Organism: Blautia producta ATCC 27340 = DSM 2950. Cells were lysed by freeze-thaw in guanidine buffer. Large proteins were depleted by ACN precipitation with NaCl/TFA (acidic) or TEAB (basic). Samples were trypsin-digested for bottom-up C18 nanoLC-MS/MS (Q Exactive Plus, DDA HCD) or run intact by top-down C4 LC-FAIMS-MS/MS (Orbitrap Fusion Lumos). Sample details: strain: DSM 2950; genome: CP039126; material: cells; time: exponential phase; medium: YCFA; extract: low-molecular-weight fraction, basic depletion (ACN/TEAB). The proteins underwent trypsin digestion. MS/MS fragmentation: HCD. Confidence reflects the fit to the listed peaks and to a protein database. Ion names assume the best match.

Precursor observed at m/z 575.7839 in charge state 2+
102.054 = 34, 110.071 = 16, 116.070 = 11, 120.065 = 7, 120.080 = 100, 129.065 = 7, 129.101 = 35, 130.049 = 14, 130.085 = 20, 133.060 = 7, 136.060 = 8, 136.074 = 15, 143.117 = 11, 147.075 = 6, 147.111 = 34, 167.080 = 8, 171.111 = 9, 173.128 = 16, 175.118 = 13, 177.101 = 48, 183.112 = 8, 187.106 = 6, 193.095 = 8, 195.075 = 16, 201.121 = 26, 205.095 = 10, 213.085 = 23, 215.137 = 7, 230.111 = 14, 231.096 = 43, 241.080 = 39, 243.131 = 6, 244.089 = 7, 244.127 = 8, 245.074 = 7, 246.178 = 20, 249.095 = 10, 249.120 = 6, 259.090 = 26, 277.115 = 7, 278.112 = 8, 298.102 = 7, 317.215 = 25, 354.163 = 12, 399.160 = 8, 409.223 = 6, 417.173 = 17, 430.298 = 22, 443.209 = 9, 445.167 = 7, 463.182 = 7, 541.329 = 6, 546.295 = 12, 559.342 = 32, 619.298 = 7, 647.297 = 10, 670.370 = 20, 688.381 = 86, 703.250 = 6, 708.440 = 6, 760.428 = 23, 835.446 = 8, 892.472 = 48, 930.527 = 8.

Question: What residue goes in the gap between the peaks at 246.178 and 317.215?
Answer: Measured gap 71.037 versus residue mass 71.037: a match to alanine (A).

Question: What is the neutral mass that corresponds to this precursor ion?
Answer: Computed: 1149.553 Da. Method: (m/z − 1.00728) × 2.

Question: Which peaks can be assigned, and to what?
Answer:
102.054	a1
120.080	immonium F
129.101	y1-H2O
130.085	y1-NH3
143.117	internal-AV-CO
147.111	y1
171.111	internal-AV
177.101	internal-GF-CO
205.095	internal-GF
215.137	internal-EL-CO
231.096	a2
241.080	b2-H2O
243.131	internal-EL
246.178	y2
249.120	internal-FE-CO
259.090	b2
277.115	internal-FE
298.102	b3-H2O
317.215	y3
409.223	y7-H2O²⁺
430.298	y4
443.209	internal-EELA
445.167	b4-H2O
463.182	b4
541.329	y5-H2O
559.342	y5
670.370	y6-H2O
688.381	y6
703.250	b6-H2O
835.446	y7
892.472	y8

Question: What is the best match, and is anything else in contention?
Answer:
* EEGFEELAVK, probability 99%

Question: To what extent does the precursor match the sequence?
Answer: The expected m/z is 575.7850, making the error -1.8 ppm.

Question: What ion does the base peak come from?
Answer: At m/z 120.080: immonium F, corresponding to the immonium ion of phenylalanine.

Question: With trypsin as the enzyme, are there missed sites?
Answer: No missed cleavages.